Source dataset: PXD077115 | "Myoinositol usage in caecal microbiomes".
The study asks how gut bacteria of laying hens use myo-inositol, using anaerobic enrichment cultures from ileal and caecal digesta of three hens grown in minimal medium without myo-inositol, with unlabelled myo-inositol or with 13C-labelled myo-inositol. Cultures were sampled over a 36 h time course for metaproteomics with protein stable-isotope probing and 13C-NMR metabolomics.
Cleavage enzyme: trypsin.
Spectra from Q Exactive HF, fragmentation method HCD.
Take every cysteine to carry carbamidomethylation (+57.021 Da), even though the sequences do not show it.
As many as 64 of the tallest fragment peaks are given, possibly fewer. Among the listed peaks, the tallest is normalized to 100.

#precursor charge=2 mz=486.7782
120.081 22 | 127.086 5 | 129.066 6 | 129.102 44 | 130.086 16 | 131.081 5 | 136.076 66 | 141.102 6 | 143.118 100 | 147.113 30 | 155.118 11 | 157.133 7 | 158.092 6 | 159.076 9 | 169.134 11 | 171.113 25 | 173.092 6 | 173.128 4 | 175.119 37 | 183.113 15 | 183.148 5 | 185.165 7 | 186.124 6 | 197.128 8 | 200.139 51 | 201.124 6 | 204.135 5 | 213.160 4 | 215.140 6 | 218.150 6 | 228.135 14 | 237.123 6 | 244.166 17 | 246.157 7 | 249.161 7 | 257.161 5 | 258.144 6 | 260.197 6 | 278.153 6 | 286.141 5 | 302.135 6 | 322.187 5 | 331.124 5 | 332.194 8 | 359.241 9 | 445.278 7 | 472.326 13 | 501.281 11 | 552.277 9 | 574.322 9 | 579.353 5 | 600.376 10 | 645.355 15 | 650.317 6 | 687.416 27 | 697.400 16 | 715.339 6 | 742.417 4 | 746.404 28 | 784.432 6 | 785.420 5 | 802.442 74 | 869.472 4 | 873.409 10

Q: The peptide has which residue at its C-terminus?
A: Arginine (R)

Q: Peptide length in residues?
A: 9 residues long.

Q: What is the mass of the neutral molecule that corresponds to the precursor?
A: The m/z less the proton mass (1.00728), all multiplied by 2, is 971.542 Da.

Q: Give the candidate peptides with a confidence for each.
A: AVDSQILAR [99%]

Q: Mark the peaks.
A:
ion	m/z
y1 +R	175.12
y2 +A	246.16
y3 +L	359.24
y4 +I	472.33
y6 +SQ	687.42
y7 +D	802.44
b2 +AV	171.11
b3 +D	286.14
y1-NH3	158.09
y7-H2O	784.43
y7-NH3	785.42
a2	143.12
a3	258.14
int. VDS	302.14
int. DSQ	331.12

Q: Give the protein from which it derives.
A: 60S ribosomal protein L6 (Q8UWG7), residues 262 to 270 (other genes whose proteins hold it: 1).

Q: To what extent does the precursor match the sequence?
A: The error is +1.9 ppm, given a calculated m/z of 486.7773.

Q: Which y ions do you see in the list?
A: y1, y2, y3, y4, y6 and y7.

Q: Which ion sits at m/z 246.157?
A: m/z 246.157 is labelled y2, which refers to the last 2 residues (AR), charge 1+.